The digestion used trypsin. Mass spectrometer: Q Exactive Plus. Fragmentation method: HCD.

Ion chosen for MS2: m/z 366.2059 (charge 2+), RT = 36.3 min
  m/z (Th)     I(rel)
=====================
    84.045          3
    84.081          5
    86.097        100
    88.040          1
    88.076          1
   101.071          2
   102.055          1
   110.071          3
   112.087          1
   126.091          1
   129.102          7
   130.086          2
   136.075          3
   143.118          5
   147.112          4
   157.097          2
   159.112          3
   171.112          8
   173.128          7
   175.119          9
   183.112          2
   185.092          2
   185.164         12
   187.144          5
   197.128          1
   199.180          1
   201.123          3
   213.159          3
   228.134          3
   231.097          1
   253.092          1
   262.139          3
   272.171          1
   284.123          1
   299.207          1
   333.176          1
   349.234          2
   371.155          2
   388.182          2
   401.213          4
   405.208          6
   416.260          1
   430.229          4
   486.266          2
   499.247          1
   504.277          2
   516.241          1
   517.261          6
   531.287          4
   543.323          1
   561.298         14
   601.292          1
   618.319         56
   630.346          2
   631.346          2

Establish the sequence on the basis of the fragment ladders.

Precursor (2+) at m/z 366.2059: neutral mass 730.397 Da.

y series, C-terminal end first, starting from the mass of water plus a proton (19.018):
y1 175.119: +156.101 = R
y3 405.208: +230.089 = possibly E + T, or M + V (order not shown)
y4 504.277: +99.069 = V
y5 561.298: +57.021 = G
y6 618.319: +57.021 = G
The last y ion falls 113.09 short of MH+, which corresponds to L/I

The b-ion series, read from the N-terminus, with a start of 1.007 (one proton):
b2 171.112: +170.105 = possibly A + V, or G + L/I (order not shown)
b3 228.134: +57.022 = G

Together the steps give LGGV{230.089}R, with each open stretch written as its mass. I and L are not distinguished.

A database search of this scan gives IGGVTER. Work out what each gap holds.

The gap of 230.089 is TE, calculated 230.090.
The peptide's calculated mass is 730.397 Da.

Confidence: 98%
Peaks accounted for:
- 175.119: y1
- 405.208: y3
- 504.277: y4
- 561.298: y5
- 618.319: y6
- 171.112: b2
- 228.134: b3
- 388.182: y3-17
- 486.266: y4-18
- 601.292: y6-17
- 143.118: a2
- 129.102: internal-GV-28
- 157.097: internal-GV
- 173.128: internal-VT-28
- 183.112: internal-VT-18
- 201.123: internal-VT
- 231.097: internal-TE
- 84.045: E-18 immonium
- 86.097: L/I immonium
- 102.055: E immonium
- 112.087: R-17 immonium
Probably mixed in: VLSPADK, charge 2, m/z 365.21; its peaks: y1 147.112, b2 213.159, y2 262.139, y3 333.176, y4 430.229, y5 517.261, y6 630.346